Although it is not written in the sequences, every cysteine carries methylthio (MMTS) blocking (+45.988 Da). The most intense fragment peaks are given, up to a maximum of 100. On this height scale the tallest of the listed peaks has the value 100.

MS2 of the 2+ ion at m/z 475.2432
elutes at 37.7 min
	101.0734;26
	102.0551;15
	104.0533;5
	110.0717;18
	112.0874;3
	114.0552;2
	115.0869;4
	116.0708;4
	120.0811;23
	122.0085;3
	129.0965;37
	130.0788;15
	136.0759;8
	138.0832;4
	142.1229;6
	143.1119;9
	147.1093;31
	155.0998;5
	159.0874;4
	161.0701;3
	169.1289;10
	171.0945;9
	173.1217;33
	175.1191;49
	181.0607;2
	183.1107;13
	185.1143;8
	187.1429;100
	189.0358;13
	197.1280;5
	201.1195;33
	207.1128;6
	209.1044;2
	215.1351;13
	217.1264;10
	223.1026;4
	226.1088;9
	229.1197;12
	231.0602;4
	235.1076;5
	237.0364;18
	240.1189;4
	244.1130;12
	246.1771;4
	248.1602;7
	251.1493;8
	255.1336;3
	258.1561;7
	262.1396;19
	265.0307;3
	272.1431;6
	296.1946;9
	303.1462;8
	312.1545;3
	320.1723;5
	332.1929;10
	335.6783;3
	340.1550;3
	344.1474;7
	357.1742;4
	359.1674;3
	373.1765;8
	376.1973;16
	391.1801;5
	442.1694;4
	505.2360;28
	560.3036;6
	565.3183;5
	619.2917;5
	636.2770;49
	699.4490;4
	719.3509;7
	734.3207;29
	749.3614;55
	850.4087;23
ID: VTLMESNR
Confidence: 99%
Modifications: none | Theoretical neutral mass: 948.4699 Da | Mass error: +2.1 ppm | Matched intensity: 28% | Backbone bonds with an ion: 6 of 7 | Neutral mass: 948.472 Da | Residues the ladder does not order: S6-N7
Fragment matches: 102.0551 is immonium E; 104.0533 is immonium M; 112.0874 is immonium R-NH3; 175.1191 is y1; 183.1107 is b2-H2O; 296.1946 is b3-H2O; 359.1674 is y3-NH3; 376.1973 is y3; 505.2360 is y4; 636.2770 is y5; 749.3614 is y6; 850.4087 is y7

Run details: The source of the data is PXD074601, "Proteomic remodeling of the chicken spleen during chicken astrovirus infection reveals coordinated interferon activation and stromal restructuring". The sample analysed here came from Gallus gallus. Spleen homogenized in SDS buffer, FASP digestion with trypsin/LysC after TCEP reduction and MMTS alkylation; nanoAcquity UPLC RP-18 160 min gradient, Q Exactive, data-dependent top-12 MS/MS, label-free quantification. Sample details: strain: specific-pathogen-free White Leghorn; material: spleen; time: 4 days post-infection. enzyme=trypsin. The mass spectrometer was Q Exactive.